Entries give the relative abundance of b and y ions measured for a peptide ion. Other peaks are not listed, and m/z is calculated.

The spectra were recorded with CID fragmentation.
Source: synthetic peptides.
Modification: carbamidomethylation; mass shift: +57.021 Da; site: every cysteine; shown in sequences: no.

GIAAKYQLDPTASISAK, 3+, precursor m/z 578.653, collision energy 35
171.113 | 59 [b2]
218.150 | 3 [y2]
221.145 | 1 [b5^2]
242.150 | 64 [b3]
253.153 | 1 [y5^2]
288.671 | 1 [y6^2]
305.182 | 14 [y3]
313.187 | 36 [b4]
339.195 | 4 [y7^2]
366.706 | 33 [b7^2]
387.721 | 688 [y8^2]
418.266 | 14 [y4]
423.248 | 72 [b8^2]
441.282 | 20 [b5]
445.235 | 124 [y9^2]
480.761 | 684 [b9^2]
501.777 | 22 [y10^2]
505.298 | 48 [y5]
529.287 | 30 [b10^2]
565.806 | 10 [y11^2]
604.345 | 14 [b6]
615.330 | 29 [b12^2]
647.338 | 21 [y12^2]
658.846 | 21 [b13^2]
677.383 | 55 [y7]
711.385 | 73 [y13^2]
715.388 | 11 [b14^2]
732.404 | 79 [b7]
746.904 | 157 [y14^2]
758.904 | 14 [b15^2]
774.436 | 703 [y8]
782.422 | 999 [y15^2]
794.422 | 5 [b16^2]
838.965 | 2 [y16^2]
845.488 | 82 [b8]
889.463 | 105 [y9]
960.515 | 337 [b9]
1002.547 | 16 [y10]
1057.568 | 1 [b10]
1130.605 | 1 [y11]
1293.668 | 1 [y12]

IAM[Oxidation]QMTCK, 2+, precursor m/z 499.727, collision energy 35
147.113 | 24 [y1]
185.128 | 82 [b2]
270.119 | 1 [y4^2]
307.143 | 172 [y2]
332.164 | 118 [b3]
334.149 | 3 [y5^2]
407.666 | 999 [y6^2]
408.191 | 999 [y3]
443.185 | 220 [y7^2]
460.222 | 119 [b4]
539.232 | 180 [y4]
591.263 | 143 [b5]
667.290 | 358 [y5]
692.311 | 109 [b6]
814.326 | 363 [y6]
852.341 | 74 [b7]
885.363 | 170 [y7]

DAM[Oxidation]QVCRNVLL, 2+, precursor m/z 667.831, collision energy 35
245.186 | 55 [y2]
334.107 | 4 [b3]
344.254 | 2 [y3]
437.252 | 1 [y7^2]
439.186 | 2 [b7^2]
458.297 | 4 [y4]
462.165 | 7 [b4]
496.208 | 33 [b8^2]
501.282 | 3 [y8^2]
545.742 | 585 [b9^2]
561.234 | 36 [b5]
574.799 | 18 [y9^2]
602.284 | 999 [b10^2]
610.318 | 12 [y10^2]
614.398 | 29 [y5]
721.264 | 14 [b6]
774.429 | 51 [y6]
873.497 | 10 [y7]
877.365 | 13 [b7]
991.408 | 15 [b8]
1001.556 | 9 [y8]
1090.477 | 184 [b9]
1203.561 | 6 [b10]

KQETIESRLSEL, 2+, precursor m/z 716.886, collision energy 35
257.161 | 70 [b2]
261.145 | 11 [y2]
348.177 | 17 [y3]
365.193 | 2 [b6^2]
386.203 | 90 [b3]
417.222 | 6 [y7^2]
461.261 | 24 [y4]
486.759 | 94 [b8^2]
487.251 | 69 [b4]
543.301 | 129 [b9^2]
586.817 | 263 [b10^2]
600.335 | 142 [b5]
617.362 | 93 [y5]
651.338 | 999 [b11^2]
652.838 | 151 [y11^2]
704.394 | 715 [y6]
729.378 | 208 [b6]
816.410 | 66 [b7]
833.436 | 722 [y7]
946.520 | 352 [y8]
972.511 | 94 [b8]
1047.568 | 636 [y9]
1085.595 | 55 [b9]
1172.627 | 54 [b10]
1176.611 | 946 [y10]
1301.670 | 5 [b11]
1304.669 | 670 [y11]

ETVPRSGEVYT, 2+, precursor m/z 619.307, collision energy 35
231.098 | 23 [b2]
283.129 | 432 [y2]
292.164 | 1 [b5^2]
330.166 | 83 [b3]
335.680 | 1 [b6^2]
364.190 | 79 [b7^2]
382.197 | 34 [y3]
427.219 | 4 [b4]
454.727 | 185 [y8^2]
478.246 | 140 [b9^2]
504.261 | 150 [y9^2]
511.240 | 18 [y4]
559.777 | 999 [b10^2]
568.261 | 23 [y5]
583.320 | 39 [b5]
655.293 | 35 [y6]
670.352 | 18 [b6]
727.373 | 20 [b7]
811.394 | 55 [y7]
856.416 | 141 [b8]
908.447 | 937 [y8]
955.484 | 939 [b9]
1007.516 | 101 [y9]
1108.563 | 1 [y10]
1118.548 | 123 [b10]

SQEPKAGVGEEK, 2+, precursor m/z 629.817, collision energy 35
216.098 | 169 [b2]
276.155 | 73 [y2]
321.166 | 1 [b6^2]
345.140 | 169 [b3]
345.177 | 169 [y7^2]
399.211 | 1 [b8^2]
405.198 | 14 [y3]
409.224 | 10 [y8^2]
442.193 | 7 [b4]
457.751 | 92 [y9^2]
462.219 | 109 [y4]
492.243 | 10 [b10^2]
522.272 | 35 [y10^2]
556.765 | 20 [b11^2]
561.288 | 30 [y5]
570.288 | 15 [b5]
586.301 | 36 [y11^2]
618.309 | 119 [y6]
641.325 | 33 [b6]
689.346 | 139 [y7]
698.347 | 15 [b7]
797.415 | 59 [b8]
817.441 | 37 [y8]
854.437 | 11 [b9]
914.494 | 999 [y9]
983.479 | 138 [b10]
1043.537 | 174 [y10]
1112.522 | 108 [b11]
1171.595 | 1 [y11]